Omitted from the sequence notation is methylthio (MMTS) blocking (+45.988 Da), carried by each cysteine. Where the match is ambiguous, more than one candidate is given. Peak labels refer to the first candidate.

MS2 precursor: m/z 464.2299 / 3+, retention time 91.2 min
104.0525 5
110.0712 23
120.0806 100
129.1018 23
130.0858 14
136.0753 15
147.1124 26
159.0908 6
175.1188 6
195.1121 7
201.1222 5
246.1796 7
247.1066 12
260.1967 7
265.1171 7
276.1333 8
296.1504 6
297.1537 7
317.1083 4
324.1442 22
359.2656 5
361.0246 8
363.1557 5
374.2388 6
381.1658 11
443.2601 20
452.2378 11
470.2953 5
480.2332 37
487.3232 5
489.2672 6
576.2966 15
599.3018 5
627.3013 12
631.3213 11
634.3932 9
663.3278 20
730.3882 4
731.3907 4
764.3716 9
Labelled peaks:
ion	m/z
y1 +K	147.1124
y2 +L	260.1967
y3 +N	374.2388
y4 +D	489.2672
y5 +S	576.2966
y6 +S	663.3278
y7 +T	764.3716
b2 +HW	324.1442
b3 +G	381.1658
b4 +V	480.2332
b5 +F	627.3013
y1-H2O	129.1018
y1-NH3	130.0858
b3-H2O	363.1557
a2	296.1504
a4	452.2378
SDN internal	317.1083
immonium H	110.0712
immonium F	120.0806
immonium W	159.0908
Peptide matches:
  HWGVFTSSDNLK - secure
Precursor mass error: +0.1 ppm; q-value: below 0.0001; Protein's organism: Saccharomyces cerevisiae; Measured neutral mass: 1389.668 Da; Order taken from the database: H1-W2

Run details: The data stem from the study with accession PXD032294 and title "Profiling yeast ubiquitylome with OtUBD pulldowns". This sample is of Saccharomyces cerevisiae origin. Experimental condition: material: whole cell lysate, affinity pulldown eluate; medium: YPD; time: mid-exponential phase. Enzyme: trypsin. MS/MS acquired on Q Exactive.